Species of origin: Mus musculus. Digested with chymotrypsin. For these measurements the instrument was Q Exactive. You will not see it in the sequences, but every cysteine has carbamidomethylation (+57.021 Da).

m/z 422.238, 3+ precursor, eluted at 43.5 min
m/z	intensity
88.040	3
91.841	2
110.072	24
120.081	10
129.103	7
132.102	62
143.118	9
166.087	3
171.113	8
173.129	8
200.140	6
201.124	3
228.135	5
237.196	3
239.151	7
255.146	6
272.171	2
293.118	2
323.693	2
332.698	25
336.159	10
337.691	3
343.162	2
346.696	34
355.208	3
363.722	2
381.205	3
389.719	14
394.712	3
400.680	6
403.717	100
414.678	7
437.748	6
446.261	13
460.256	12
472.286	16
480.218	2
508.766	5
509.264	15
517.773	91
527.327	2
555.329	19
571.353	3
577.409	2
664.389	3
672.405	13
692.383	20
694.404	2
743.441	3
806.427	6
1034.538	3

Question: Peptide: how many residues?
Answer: 11 residues long.

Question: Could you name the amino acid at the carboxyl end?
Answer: The residue is leucine or isoleucine (L/I).

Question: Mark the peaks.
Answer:
mz,ion
88.040,imm(D)
110.072,imm(H)
120.081,b2-NH3++
132.102,y1
143.118,LG-CO internal
171.113,LG internal
200.140,NI-CO internal
228.135,NI internal
239.151,b2-NH3
337.691,b6-H2O++
343.162,NID internal
346.696,b6++
394.712,b7-H2O++
403.717,b7++
460.256,b8++
480.218,HNID internal
508.766,b9-H2O++
509.264,b9-NH3++
517.773,b9++
527.327,a5
555.329,b5
664.389,a6
692.383,b6
806.427,b7
1034.538,b9

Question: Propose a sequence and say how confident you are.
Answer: VRLGEHNIDVL
Confidence in the match: very strong, 99%
Runners-up: -

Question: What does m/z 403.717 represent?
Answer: The ion b7++ accounts for m/z 403.717: the first 7 residues (VRLGEHN), charge 2+.

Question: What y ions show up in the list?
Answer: y1.

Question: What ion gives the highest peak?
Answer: Ion b7++ is the peak at m/z 403.717: the first 7 residues (VRLGEHN), charge 2+.